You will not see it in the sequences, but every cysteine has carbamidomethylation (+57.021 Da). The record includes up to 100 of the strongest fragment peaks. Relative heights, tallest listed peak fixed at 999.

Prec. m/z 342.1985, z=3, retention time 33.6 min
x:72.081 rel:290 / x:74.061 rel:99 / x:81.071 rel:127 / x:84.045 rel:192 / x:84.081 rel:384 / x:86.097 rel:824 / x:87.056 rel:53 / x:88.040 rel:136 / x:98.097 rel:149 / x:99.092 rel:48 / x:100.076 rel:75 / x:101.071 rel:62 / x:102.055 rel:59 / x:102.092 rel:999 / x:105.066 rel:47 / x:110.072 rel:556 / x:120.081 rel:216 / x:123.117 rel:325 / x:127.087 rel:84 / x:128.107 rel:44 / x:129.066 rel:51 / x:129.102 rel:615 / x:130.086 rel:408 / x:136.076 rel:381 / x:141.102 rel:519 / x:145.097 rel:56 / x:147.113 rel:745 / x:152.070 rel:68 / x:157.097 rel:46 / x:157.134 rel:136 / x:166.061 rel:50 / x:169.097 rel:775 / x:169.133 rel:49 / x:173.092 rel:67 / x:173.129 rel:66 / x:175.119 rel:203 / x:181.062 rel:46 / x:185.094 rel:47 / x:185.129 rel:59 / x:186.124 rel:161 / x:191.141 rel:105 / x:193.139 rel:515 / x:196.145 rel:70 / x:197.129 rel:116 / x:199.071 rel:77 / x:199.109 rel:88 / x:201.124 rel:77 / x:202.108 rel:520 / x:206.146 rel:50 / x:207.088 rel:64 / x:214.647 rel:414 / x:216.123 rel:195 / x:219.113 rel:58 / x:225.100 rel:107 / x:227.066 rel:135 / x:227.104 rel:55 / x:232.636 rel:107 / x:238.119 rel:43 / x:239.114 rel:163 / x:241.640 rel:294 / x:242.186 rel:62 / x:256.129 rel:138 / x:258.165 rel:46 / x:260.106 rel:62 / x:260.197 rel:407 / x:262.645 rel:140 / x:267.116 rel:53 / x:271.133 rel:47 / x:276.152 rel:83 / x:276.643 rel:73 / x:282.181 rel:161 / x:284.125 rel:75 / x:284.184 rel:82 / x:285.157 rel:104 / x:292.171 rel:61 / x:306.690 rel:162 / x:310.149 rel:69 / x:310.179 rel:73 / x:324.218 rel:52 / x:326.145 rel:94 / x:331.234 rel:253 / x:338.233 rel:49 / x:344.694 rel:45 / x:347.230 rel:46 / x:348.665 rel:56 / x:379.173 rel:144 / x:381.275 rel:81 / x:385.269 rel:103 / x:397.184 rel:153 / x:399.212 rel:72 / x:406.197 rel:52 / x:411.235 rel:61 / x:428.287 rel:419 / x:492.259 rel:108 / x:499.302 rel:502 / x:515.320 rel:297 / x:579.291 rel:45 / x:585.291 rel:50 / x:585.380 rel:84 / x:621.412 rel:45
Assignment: ATHSLSPALK
Reliability: 99%
Elemental formula: C45H77N13O14
Bond coverage: 8 of 9
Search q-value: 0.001
Organism: Caenorhabditis elegans
Observed mass: 1023.574 Da
Order not shown by the fragments: A1-T2
Labelled peaks:
74.061 → y1²⁺
84.081 → immonium K-NH3
86.097 → immonium L/I
110.072 → immonium H
129.102 → y1-H2O
130.086 → y1-NH3
145.097 → a2
147.113 → y1
173.092 → b2
214.647 → y4²⁺
238.119 → int. SPA-H2O
242.186 → y2-H2O
256.129 → int. SPA
258.165 → y5²⁺
260.197 → y2
282.181 → int. PAL
310.149 → b3
326.145 → int. THS
331.234 → y3
379.173 → b4-H2O
397.184 → b4
428.287 → y4
492.259 → b5-H2O
515.320 → y5
579.291 → b6-H2O

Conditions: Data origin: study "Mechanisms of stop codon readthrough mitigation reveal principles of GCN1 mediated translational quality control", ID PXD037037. Species in the dataset: Caenorhabditis elegans and Homo sapiens. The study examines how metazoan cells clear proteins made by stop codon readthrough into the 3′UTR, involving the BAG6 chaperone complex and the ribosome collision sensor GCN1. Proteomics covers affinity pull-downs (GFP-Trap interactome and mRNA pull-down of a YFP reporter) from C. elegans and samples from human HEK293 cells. Proteins were cut into peptides with trypsin. Tandem mass spectra were obtained on Q Exactive HF by means of HCD fragmentation.